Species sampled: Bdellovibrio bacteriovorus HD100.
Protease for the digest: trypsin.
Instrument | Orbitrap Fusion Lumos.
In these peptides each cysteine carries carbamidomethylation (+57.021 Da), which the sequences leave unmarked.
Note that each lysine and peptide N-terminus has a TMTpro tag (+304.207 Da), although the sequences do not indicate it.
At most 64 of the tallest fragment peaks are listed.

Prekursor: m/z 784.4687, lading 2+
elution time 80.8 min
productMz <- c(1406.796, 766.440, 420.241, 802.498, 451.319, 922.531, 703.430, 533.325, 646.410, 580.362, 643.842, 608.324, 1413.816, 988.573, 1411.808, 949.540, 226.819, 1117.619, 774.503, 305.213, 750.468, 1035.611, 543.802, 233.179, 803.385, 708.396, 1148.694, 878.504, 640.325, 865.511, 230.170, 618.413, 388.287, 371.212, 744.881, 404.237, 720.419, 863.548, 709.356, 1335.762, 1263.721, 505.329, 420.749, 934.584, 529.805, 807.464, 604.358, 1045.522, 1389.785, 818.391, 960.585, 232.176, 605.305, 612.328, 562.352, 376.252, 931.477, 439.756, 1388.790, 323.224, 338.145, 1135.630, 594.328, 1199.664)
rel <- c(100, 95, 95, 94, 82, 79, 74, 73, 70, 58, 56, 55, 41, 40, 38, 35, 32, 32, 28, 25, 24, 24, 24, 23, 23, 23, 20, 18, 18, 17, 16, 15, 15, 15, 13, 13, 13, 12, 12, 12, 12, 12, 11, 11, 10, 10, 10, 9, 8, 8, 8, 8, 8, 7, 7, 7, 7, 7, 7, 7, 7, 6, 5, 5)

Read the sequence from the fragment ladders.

A neutral mass of 1566.923 Da follows from the precursor at m/z 784.4687 with charge 2+.

y series, C-terminal residue first, counted from water plus a proton (19.018):
y1 451.319: +432.301 = K(+304.21)
y2 580.362: +129.043 = E
y3 766.440: +186.078 = W
y4 865.511: +99.071 = V
y5 922.531: +57.020 = G
y6 1035.611: +113.080 = L/I
y7 1148.694: +113.083 = L/I
MH+ minus the last y ion: 419.24 = D with the terminal +304.21

b ions, from the N-terminus, starting at a proton (1.007):
b1 420.241: +419.234 = D with the terminal +304.21
b2 533.325: +113.084 = L/I
b3 646.410: +113.085 = L/I
b4 703.430: +57.020 = G
b5 802.498: +99.068 = V
b6 988.573: +186.075 = W
b7 1117.619: +129.046 = E
MH+ minus water minus the last b ion: 432.30 = K(+304.21)

The assignment is DLIGVWEK, and calculation gives its mass as 1566.927 Da. Note that the steps do not separate L from I.

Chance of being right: 0.99
Assigned peaks: 305.213 [tag ion], 420.241 [b1], 451.319 [y1], 505.329 [a2], 533.325 [b2], 562.352 [y2-H2O], 580.362 [y2], 618.413 [a3], 646.410 [b3], 703.430 [b4], 766.440 [y3], 774.503 [a5], 802.498 [b5], 865.511 [y4], 922.531 [y5], 960.585 [a6], 988.573 [b6], 1035.611 [y6], 1117.619 [b7], 1148.694 [y7]
Likely co-fragmented peptide: AFGQVAAHEAMALGIEK, charge 3, m/z 784.44; its peaks: 708.396 [b4], 750.468 [y4], 807.464 [b5], 863.548 [y5], 878.504 [b6], 934.584 [y6], 949.540 [b7]